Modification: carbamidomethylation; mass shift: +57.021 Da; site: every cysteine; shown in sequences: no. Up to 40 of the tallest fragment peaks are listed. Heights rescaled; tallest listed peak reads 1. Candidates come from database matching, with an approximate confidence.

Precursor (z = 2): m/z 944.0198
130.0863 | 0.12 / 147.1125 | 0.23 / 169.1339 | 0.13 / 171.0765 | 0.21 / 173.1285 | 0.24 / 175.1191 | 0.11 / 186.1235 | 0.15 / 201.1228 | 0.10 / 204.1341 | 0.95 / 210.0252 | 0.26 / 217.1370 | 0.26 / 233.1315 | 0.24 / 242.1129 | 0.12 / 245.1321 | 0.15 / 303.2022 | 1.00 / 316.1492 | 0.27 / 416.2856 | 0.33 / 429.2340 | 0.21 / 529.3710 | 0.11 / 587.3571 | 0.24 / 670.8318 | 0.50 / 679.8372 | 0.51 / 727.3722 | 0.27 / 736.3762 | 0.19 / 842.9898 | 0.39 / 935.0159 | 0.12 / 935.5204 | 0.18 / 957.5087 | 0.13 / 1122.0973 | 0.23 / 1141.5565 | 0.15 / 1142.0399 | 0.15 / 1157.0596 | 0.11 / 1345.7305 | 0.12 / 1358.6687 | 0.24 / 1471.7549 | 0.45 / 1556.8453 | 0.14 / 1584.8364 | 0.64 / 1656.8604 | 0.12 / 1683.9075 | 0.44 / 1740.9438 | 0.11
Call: SDLLLSGRDWNTLIVGK 0.99
PTMs: none
Chemical formula: C84H139N23O26
Share of listed intensity explained: 74%
Backbone bonds with an ion: 9 of 16
From protein: Protein arginine N-methyltransferase 5 (PRMT5, O14744)
Residues: 69-85
Species: Homo sapiens
Precursor neutral mass: 1886.025 Da
Matched peaks:
130.0863 | 0.12 (y1-NH3+) / 147.1125 | 0.23 (y1+) / 169.1339 | 0.13 (none) / 171.0765 | 0.21 (none) / 173.1285 | 0.24 (LS-CO internal) / 175.1191 | 0.11 (none) / 186.1235 | 0.15 (y2-H2O+) / 201.1228 | 0.10 (LS internal) / 204.1341 | 0.95 (y2+) / 210.0252 | 0.26 (none) / 217.1370 | 0.26 (none) / 233.1315 | 0.24 (none) / 242.1129 | 0.12 (none) / 245.1321 | 0.15 (none) / 303.2022 | 1.00 (y3+) / 316.1492 | 0.27 (b3+) / 416.2856 | 0.33 (y4+) / 429.2340 | 0.21 (b4+) / 529.3710 | 0.11 (y5+) / 587.3571 | 0.24 (none) / 670.8318 | 0.50 (b12-H2O++) / 679.8372 | 0.51 (b12++) / 727.3722 | 0.27 (b13-H2O++) / 736.3762 | 0.19 (b13++) / 842.9898 | 0.39 (y15++) / 935.0159 | 0.12 (prec-H2O++) / 935.5204 | 0.18 (prec-H2O++ iso1) / 957.5087 | 0.13 (none) / 1122.0973 | 0.23 (none) / 1141.5565 | 0.15 (none) / 1142.0399 | 0.15 (none) / 1157.0596 | 0.11 (none) / 1345.7305 | 0.12 (y12+) / 1358.6687 | 0.24 (b12+) / 1471.7549 | 0.45 (b13+) / 1556.8453 | 0.14 (a14+) / 1584.8364 | 0.64 (b14+) / 1656.8604 | 0.12 (none) / 1683.9075 | 0.44 (b15+) / 1740.9438 | 0.11 (none)

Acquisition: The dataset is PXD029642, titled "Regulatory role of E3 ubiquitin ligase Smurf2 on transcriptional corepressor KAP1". Source organism: Homo sapiens. The sample: strain: HEK293T; material: cells; genotype: FLAG-KAP1 overexpression. The digest was prepared with trypsin. MS2 spectra: HCD, acquired on Q Exactive.